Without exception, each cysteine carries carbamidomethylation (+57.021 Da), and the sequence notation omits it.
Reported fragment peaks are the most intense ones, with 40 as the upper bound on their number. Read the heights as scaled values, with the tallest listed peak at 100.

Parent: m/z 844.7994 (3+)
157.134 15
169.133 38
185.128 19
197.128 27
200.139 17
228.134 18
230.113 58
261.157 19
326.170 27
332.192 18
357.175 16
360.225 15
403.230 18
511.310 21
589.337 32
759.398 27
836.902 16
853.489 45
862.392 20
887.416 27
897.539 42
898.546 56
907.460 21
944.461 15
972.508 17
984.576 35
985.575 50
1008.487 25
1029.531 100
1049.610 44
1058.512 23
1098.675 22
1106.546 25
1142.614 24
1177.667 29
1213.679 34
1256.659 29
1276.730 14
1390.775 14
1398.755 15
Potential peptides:
1. IAGDLLRNPVQVNIGNVDQLAANK 0.99
PTMs: none; Molecular formula: C109H186N34O35; Precursor error: -2.2 ppm; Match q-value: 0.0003; Observed mass: 2531.376 Da; Order not shown by the fragments: I1-A2, G3-D4, L5-N8, P9-V10, N16-V17, D18-L20, N23-K24
Annotation:
157.134 15 a2
169.133 38 internal PV-CO
185.128 19 b2
197.128 27 internal PV
200.139 17 internal VQ-CO
228.134 18 internal VQ
230.113 58 unknown
261.157 19 y2
326.170 27 unknown
332.192 18 y3
357.175 16 b4
360.225 15 unknown
403.230 18 y4
511.310 21 unknown
589.337 32 b11++
759.398 27 y7
836.902 16 unknown
853.489 45 b8
862.392 20 unknown
887.416 27 unknown
897.539 42 unknown
898.546 56 unknown
907.460 21 unknown
944.461 15 unknown
972.508 17 y9
984.576 35 unknown
985.575 50 unknown
1008.487 25 unknown
1029.531 100 y10
1049.610 44 b10
1058.512 23 unknown
1098.675 22 unknown
1106.546 25 unknown
1142.614 24 y11
1177.667 29 b11
1213.679 34 unknown
1256.659 29 y12
1276.730 14 b12
1390.775 14 b13
1398.755 15 unknown

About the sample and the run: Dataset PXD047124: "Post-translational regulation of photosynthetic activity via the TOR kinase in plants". In terms of species, the sample is from Nicotiana benthamiana. Sample details: material: leaf; treatment: vehicle (DMSO). enzyme=trypsin. Fragment spectra were generated by HCD and measured on Q Exactive.